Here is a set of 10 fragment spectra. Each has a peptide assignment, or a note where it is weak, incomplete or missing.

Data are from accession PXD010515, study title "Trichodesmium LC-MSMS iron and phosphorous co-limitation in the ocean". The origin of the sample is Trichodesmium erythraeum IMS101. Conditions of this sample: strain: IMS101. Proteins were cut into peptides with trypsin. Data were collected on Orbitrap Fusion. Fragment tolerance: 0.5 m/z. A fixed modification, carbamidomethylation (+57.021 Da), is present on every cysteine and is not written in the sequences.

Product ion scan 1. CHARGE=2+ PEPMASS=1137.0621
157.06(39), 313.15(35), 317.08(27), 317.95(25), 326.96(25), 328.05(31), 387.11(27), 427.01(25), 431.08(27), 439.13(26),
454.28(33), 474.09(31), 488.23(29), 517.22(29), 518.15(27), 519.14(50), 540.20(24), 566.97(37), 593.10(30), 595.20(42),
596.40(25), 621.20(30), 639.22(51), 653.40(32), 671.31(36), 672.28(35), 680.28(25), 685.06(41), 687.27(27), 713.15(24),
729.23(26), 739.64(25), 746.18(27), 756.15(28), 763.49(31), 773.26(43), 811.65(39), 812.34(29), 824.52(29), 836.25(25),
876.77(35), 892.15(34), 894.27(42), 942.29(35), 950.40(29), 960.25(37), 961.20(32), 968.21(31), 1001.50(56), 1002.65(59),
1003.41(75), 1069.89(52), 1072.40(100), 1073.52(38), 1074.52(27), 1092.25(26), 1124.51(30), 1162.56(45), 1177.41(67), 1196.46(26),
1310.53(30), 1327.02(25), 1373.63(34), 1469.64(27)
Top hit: not identified
Observed mass: 2272.110 Da

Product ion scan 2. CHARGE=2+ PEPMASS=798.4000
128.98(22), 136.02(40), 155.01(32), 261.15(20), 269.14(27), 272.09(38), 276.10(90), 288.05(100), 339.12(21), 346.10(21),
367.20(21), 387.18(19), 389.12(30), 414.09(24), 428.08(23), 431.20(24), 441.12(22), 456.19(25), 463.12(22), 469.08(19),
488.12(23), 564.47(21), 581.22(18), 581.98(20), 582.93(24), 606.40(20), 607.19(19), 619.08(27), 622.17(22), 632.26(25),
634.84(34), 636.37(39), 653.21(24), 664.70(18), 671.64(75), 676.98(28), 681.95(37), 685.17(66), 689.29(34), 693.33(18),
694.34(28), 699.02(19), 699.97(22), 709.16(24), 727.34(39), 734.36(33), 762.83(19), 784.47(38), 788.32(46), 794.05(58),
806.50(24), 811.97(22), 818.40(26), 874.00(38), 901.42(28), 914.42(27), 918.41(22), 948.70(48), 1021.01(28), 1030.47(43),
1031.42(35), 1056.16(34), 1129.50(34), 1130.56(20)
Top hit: unassigned
Observed mass: 1594.785 Da

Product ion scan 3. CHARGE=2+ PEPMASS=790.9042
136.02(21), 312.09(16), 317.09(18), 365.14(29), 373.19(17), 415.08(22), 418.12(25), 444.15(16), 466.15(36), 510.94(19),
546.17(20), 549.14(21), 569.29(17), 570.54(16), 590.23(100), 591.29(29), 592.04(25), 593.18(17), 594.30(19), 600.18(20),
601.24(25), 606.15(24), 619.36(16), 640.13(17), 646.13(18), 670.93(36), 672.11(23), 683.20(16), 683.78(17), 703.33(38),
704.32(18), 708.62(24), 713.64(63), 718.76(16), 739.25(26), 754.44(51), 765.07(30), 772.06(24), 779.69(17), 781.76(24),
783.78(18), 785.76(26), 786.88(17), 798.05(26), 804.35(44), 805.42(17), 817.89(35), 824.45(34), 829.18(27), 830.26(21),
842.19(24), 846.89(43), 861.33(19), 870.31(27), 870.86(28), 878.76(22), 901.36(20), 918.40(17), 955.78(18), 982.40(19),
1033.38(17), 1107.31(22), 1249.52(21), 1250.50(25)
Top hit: none found
Observed mass: 1579.794 Da

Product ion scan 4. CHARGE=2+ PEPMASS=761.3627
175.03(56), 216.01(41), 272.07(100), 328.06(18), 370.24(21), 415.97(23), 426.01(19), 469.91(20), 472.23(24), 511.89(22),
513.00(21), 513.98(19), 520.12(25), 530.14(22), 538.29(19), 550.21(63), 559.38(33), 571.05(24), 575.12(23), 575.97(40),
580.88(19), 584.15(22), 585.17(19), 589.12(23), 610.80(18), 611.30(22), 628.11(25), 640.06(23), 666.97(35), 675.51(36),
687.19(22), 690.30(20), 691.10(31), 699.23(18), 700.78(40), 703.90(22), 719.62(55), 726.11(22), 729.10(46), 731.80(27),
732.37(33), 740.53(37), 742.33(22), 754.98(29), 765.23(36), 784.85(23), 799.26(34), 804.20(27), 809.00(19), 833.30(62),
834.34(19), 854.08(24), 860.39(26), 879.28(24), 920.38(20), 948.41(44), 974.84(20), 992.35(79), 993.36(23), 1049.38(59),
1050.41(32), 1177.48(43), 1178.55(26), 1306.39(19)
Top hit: no reliable match
Observed mass: 1520.711 Da

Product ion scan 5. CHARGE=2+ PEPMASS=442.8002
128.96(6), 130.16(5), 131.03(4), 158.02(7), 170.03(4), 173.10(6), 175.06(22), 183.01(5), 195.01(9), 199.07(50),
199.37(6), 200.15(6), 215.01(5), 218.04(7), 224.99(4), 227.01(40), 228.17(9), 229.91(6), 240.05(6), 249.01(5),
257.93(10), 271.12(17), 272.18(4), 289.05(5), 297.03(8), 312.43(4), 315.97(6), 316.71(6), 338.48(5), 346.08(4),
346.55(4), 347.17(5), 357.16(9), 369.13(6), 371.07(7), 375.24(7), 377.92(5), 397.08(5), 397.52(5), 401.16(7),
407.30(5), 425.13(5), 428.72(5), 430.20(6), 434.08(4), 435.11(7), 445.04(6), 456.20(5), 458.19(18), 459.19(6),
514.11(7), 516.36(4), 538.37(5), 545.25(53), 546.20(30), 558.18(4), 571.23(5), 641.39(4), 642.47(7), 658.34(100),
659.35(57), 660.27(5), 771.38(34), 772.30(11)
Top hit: LLLSGIIR [0.95]
Mods: none | Formula: C41H77N11O10 | Error: +0.4 ppm | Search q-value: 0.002 | Observed mass: 883.586 Da | Residues the ladder does not order: none
Labelled peaks:
158.02	y1-17
175.06	y1
199.07	a2
227.01	b2
271.12	y2-17
401.16	y3
458.19	y4
459.19	y4 isotope
545.25	y5
658.34	y6
659.35	y6 isotope
771.38	y7
772.30	y7 isotope

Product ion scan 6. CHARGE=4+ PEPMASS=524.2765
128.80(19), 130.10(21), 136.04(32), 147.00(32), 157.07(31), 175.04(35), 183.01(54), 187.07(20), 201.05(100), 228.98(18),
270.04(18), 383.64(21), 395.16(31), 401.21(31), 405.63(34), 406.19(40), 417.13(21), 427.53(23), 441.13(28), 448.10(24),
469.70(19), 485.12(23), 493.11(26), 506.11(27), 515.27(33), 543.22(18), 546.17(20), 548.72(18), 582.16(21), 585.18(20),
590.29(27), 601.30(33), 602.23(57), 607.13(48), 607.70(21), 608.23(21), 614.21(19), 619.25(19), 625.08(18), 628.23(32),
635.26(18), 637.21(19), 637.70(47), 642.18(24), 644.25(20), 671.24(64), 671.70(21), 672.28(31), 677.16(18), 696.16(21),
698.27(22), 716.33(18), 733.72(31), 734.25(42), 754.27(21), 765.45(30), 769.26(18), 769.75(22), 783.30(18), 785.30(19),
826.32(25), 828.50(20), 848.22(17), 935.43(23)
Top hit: unassigned
Observed mass: 2093.077 Da

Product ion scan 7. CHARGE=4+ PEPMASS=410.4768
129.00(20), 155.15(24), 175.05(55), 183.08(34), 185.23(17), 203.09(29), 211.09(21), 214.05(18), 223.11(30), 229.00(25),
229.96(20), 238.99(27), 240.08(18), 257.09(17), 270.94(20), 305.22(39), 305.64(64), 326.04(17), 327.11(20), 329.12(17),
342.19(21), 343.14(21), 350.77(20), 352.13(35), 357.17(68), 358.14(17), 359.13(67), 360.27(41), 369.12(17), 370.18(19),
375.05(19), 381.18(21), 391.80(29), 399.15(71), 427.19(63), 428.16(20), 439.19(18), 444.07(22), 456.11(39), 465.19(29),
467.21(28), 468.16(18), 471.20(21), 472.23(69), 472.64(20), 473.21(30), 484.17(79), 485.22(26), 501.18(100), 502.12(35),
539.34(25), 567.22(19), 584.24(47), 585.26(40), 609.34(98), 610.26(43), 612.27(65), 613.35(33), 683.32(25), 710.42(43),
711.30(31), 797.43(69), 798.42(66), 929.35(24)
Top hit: not identified
Observed mass: 1637.878 Da

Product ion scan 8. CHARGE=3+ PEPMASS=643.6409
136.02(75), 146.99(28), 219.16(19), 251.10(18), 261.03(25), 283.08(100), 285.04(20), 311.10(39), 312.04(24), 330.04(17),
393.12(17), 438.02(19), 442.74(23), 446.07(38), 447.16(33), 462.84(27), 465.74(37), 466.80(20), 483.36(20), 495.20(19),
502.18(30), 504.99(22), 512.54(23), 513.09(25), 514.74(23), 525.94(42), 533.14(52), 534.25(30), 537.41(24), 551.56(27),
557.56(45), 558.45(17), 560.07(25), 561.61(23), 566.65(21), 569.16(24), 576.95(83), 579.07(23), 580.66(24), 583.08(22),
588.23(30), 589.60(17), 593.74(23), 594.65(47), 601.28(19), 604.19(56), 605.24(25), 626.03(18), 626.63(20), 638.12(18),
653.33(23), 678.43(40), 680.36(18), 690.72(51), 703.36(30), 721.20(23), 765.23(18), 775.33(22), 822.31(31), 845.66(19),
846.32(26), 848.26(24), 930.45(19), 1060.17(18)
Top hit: no reliable match
Observed mass: 1927.901 Da

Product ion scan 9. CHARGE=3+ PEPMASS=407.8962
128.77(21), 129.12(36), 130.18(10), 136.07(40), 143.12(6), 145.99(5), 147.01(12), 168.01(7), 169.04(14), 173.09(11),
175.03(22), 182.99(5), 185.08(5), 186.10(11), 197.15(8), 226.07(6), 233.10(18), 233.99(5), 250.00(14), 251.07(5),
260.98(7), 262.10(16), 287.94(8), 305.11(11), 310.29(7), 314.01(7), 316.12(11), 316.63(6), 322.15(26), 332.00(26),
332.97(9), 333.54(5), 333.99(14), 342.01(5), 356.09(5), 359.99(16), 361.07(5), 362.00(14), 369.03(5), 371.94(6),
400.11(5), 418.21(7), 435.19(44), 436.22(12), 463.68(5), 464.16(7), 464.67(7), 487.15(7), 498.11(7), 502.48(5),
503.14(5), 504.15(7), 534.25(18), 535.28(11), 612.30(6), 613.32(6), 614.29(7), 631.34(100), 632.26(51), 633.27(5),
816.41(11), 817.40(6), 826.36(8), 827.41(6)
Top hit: NYQGKPVLFR [0.98]
Mods: none | Formula: C57H88N16O14 | Error: +0.1 ppm | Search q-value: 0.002 | Observed mass: 1220.667 Da | Residues the ladder does not order: N1-Q3, G4-K5
Labelled peaks:
136.07	immonium Y
175.03	y1
250.00	a2
260.98	b2-17
305.11	y2-17
316.12	y5(2+)
322.15	y2
418.21	y3-17
435.19	y3
436.22	y3 isotope
534.25	y4
614.29	y5-17
631.34	y5
632.26	y5 isotope
816.41	y7
817.40	y7 isotope

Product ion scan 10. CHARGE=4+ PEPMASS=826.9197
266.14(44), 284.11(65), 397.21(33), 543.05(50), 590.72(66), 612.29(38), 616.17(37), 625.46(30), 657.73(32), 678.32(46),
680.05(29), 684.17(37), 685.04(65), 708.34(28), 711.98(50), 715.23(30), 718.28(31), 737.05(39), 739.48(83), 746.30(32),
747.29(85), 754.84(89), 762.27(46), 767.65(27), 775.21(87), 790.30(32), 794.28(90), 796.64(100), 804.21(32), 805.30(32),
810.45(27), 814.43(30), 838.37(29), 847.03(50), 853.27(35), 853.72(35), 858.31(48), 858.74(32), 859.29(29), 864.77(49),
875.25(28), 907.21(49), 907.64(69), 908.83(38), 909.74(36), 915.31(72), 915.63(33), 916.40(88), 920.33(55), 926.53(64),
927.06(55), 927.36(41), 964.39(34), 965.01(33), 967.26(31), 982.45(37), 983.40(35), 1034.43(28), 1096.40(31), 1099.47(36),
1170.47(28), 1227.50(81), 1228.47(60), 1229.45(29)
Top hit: none found
Observed mass: 3303.650 Da